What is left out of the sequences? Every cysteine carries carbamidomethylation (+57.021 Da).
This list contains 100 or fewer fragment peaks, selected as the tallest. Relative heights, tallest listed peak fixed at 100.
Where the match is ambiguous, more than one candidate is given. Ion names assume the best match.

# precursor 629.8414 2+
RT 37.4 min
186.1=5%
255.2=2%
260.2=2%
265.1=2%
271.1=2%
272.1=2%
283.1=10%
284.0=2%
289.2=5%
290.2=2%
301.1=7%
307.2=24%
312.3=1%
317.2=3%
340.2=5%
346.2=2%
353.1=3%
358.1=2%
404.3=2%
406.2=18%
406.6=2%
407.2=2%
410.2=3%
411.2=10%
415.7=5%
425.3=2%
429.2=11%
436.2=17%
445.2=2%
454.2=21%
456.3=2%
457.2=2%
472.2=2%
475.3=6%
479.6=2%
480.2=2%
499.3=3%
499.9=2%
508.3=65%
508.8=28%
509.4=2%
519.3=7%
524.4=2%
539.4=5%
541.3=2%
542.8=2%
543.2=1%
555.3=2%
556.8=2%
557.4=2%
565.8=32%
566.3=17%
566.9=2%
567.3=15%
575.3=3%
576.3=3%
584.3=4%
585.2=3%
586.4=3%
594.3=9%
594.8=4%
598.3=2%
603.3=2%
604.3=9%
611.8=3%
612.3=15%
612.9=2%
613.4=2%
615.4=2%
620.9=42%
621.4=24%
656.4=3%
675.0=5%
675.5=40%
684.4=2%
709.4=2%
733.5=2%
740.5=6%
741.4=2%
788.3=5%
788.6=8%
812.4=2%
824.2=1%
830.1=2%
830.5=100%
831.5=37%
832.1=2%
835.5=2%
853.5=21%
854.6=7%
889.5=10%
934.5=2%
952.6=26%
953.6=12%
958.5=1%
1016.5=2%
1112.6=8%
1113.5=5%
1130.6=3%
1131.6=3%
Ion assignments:
283.1: b4-18
289.2: y2-18
301.1: b4
307.2: y2
406.2: y3
411.2: b5-18
429.2: b5
508.8: y9^2
519.3: y4
565.8: y10^2
594.3: y11^2
620.9: p-18^2
733.5: y6
740.5: b8
741.4: b8 iso1
830.5: y7
831.5: y7 iso1
835.5: b9-18
853.5: b9
854.6: b9 iso1
934.5: b10-18
952.6: b10
953.6: b10 iso1
1112.6: b11
1113.5: b11 iso1
1130.6: y10
1131.6: y10 iso1
Rank 1: AGN(deam)GKPTLIVCK [0.80]

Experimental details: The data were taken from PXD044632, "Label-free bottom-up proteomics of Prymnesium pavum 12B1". This sample is of Prymnesium parvum origin. Recorded for this sample: strain: 12B1; material: lyophilized cell pellet; extract: tryptic peptides (urea/SDS lysate). Protease for the digest: trypsin. Spectra from Orbitrap Fusion, fragmentation method CID. Expect fragment mass errors of up to 0.5 m/z.